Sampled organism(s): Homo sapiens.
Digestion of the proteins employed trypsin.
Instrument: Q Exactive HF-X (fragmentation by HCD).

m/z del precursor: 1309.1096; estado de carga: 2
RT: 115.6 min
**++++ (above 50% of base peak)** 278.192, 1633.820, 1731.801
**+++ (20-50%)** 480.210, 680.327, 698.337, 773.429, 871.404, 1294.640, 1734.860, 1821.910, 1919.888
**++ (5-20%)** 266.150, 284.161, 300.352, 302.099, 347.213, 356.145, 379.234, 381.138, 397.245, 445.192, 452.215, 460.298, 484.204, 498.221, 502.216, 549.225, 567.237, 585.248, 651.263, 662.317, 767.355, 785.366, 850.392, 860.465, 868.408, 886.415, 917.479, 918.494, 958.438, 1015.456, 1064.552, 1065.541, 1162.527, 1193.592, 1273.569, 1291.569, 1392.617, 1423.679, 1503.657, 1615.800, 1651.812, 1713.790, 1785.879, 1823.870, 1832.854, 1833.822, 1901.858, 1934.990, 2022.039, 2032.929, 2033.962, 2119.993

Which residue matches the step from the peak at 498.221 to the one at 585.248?
The peaks are 87.027 apart, matching serine (S) with residue mass 87.032.

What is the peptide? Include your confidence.
EGDPVSLSTPLETEFGSPSELS(ph)PR(+6)
Reliability: 0.99

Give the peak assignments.
y15-H3PO4 (1633.820), y15 (1731.801), y2 (278.192), b7 (698.337), y17-H3PO4 (1821.910), y7 (871.404), y17 (1919.888), y7-H3PO4 (773.429), b7-H2O (680.327), y16-H3PO4 (1734.860), y12-H3PO4 (1294.640), b5-H2O (480.210), y9 (1015.456), b5 (498.221), y9-H3PO4 (917.479), y12 (1392.617), y10-H3PO4 (1064.552), y10 (1162.527), b9-H2O (868.408), int PVS-H2O (266.150), int PVS (284.161), b6 (585.248), y16 (1832.854), y15-H2O (1713.790), b9 (886.415), b6-H2O (567.237), y4-H3PO4 (460.298), b8 (785.366), y3 (445.192), b4-H2O (381.138), y19 (2119.993), y13-H3PO4 (1423.679), y8 (958.438), int PVSL (397.245), y18-H3PO4 (1934.990), b3 (302.099), b8-H2O (767.355), y11-H3PO4 (1193.592), y8-H3PO4 (860.465), y17-H2O (1901.858), y13-H2O (1503.657), y11 (1291.569), y3-H3PO4 (347.213), y11-H2O (1273.569)

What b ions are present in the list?
b3, b5, b6, b7, b8 and b9.

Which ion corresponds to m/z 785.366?
The peak at m/z 785.366 is b8: the first 8 residues (EGDPVSLS), charge 1+.

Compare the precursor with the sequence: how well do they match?
The m/z should be 1309.1043 in theory, so the error is +4.1 ppm.

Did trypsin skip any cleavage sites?
The peptide contains none.